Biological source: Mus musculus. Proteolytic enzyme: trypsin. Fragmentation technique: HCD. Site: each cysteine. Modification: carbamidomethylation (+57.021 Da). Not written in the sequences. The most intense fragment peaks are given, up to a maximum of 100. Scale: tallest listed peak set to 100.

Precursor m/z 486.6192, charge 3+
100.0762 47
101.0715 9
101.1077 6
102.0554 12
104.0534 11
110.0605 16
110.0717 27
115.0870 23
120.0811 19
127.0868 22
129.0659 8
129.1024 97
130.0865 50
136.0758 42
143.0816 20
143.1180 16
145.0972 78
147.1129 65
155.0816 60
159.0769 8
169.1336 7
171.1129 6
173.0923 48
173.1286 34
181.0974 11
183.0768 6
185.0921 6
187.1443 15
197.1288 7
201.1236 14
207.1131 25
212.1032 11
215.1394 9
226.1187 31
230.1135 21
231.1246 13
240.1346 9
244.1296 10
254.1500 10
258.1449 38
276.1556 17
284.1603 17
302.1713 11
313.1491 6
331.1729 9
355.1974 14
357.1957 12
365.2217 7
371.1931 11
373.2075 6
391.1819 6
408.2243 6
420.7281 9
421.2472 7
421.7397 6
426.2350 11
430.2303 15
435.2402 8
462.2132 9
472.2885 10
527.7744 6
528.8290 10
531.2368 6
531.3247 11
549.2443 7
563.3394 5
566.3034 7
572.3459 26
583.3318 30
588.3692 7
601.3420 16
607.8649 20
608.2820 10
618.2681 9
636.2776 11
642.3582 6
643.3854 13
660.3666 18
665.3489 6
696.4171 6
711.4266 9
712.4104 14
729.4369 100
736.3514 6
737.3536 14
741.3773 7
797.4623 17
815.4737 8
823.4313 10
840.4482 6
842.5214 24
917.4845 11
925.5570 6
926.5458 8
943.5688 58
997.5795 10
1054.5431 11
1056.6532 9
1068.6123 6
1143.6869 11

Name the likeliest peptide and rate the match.
1) ATAASLTIPRNSKK - 0.99

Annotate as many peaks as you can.
147.1129 -> y1 | 729.4369 -> y6 | 365.2217 -> y6++ | 842.5214 -> y7 | 943.5688 -> y8 | 472.2885 -> y8++ | 1056.6532 -> y9 | 528.8290 -> y9++ | 1143.6869 -> y10 | 572.3459 -> y10++ | 607.8649 -> y11++ | 643.3854 -> y12++ | 173.0923 -> b2 | 244.1296 -> b3 | 129.1024 -> y1-H2O | 130.0865 -> y1-NH3 | 711.4266 -> y6-H2O | 712.4104 -> y6-NH3 | 925.5570 -> y8-H2O | 926.5458 -> y8-NH3 | 563.3394 -> y10-H2O++ | 155.0816 -> b2-H2O | 226.1187 -> b3-H2O | 145.0972 -> a2 | 212.1032 -> internal AAS-H2O | 230.1135 -> internal AAS | 284.1603 -> internal SLT-H2O | 302.1713 -> internal SLT | 373.2075 -> internal ASLT | 583.3318 -> internal PRNSK | 101.1077 -> Imm-K